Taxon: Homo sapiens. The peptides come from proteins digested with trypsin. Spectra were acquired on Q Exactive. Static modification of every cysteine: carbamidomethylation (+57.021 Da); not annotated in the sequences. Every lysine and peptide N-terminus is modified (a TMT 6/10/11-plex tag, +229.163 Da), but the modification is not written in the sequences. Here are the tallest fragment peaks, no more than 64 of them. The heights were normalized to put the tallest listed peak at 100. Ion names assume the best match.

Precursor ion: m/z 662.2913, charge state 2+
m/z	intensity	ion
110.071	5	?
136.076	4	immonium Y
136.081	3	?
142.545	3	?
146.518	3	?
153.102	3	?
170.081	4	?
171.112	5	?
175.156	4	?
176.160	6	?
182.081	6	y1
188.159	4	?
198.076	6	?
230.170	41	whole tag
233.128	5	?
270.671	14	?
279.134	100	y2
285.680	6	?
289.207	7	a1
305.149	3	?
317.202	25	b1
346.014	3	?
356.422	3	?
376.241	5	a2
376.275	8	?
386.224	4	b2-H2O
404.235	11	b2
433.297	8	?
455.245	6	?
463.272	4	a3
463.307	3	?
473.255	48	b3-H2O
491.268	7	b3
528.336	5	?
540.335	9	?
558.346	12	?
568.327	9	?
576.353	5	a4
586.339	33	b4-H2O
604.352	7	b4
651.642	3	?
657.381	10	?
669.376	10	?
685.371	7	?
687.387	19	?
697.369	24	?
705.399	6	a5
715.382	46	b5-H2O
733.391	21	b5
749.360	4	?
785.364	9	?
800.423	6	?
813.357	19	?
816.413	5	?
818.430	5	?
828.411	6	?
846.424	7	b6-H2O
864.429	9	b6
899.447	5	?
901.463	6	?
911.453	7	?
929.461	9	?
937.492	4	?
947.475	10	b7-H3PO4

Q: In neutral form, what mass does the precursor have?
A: The value is 1322.568 Da, the product of (m/z − 1.00728) and 2.

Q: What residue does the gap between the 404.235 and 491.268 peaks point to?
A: Observed 87.033, residue mass 87.032, matched to serine (S).

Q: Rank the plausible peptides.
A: SSSLEMT[Phospho]PY
Certainty: 0.99

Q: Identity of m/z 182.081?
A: m/z 182.081: y1, the last residue (Y), charge 1+.